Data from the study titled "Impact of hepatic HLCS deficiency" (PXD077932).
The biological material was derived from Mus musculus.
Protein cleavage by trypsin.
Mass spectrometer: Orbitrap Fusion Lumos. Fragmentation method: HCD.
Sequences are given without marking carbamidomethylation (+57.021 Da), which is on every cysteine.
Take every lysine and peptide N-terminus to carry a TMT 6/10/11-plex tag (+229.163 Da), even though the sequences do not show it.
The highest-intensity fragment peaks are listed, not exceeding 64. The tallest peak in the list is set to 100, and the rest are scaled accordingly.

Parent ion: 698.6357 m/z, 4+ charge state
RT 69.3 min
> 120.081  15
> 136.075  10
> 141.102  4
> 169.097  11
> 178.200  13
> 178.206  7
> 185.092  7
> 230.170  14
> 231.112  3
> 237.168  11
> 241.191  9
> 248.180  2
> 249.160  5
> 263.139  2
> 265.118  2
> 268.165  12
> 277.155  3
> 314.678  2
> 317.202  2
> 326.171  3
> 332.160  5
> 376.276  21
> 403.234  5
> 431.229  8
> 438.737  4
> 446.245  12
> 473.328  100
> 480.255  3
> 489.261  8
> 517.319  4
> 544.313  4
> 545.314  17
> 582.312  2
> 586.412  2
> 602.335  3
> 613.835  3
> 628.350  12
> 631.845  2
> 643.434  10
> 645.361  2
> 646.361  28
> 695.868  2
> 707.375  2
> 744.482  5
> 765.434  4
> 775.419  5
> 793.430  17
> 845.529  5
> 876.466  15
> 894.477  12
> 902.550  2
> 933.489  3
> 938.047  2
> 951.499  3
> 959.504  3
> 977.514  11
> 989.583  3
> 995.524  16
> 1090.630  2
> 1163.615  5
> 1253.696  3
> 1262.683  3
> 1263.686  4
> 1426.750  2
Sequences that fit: {"SEVTFTTPAVYIYTSGTTGLPK": "99%"}
Modifications: only the fixed ones
Molecular formula: C123[13C]8H205N25[15N]2O39
Calculated monoisotopic mass: 2790.5097 Da
Explained intensity: 81%
Neutral mass: 2790.514 Da
Order taken from the database: P8-A9, Y11-I12
Ion assignments:
> 120.081  15 "imm F"
> 136.075  10 "imm Y"
> 141.102  4 "internal PA-CO"
> 169.097  11 "internal PA"
> 178.200  13 "?"
> 178.206  7 "?"
> 185.092  7 "?"
> 230.170  14 "cleaved tag"
> 231.112  3 "?"
> 237.168  11 "y2++"
> 241.191  9 "?"
> 248.180  2 "?"
> 249.160  5 "internal YI-CO"
> 263.139  2 "internal VY"
> 265.118  2 "internal YT"
> 268.165  12 "internal PAV"
> 277.155  3 "internal YI"
> 314.678  2 "?"
> 317.202  2 "b1"
> 326.171  3 "?"
> 332.160  5 "?"
> 376.276  21 "y1"
> 403.234  5 "?"
> 431.229  8 "internal PAVY"
> 438.737  4 "?"
> 446.245  12 "b2"
> 473.328  100 "y2"
> 480.255  3 "?"
> 489.261  8 "?"
> 517.319  4 "a3"
> 544.313  4 "internal PAVYI"
> 545.314  17 "b3"
> 582.312  2 "?"
> 586.412  2 "y3"
> 602.335  3 "?"
> 613.835  3 "?"
> 628.350  12 "b4-H2O"
> 631.845  2 "?"
> 643.434  10 "y4"
> 645.361  2 "?"
> 646.361  28 "b4"
> 695.868  2 "?"
> 707.375  2 "internal PAVYIY"
> 744.482  5 "y5"
> 765.434  4 "a5"
> 775.419  5 "b5-H2O"
> 793.430  17 "b5"
> 845.529  5 "y6"
> 876.466  15 "b6-H2O"
> 894.477  12 "b6"
> 902.550  2 "y7"
> 933.489  3 "?"
> 938.047  2 "?"
> 951.499  3 "?"
> 959.504  3 "?"
> 977.514  11 "b7-H2O"
> 989.583  3 "y8"
> 995.524  16 "b7"
> 1090.630  2 "y9"
> 1163.615  5 "b9"
> 1253.696  3 "y10"
> 1262.683  3 "b10"
> 1263.686  4 "b10 isotope"
> 1426.750  2 "?"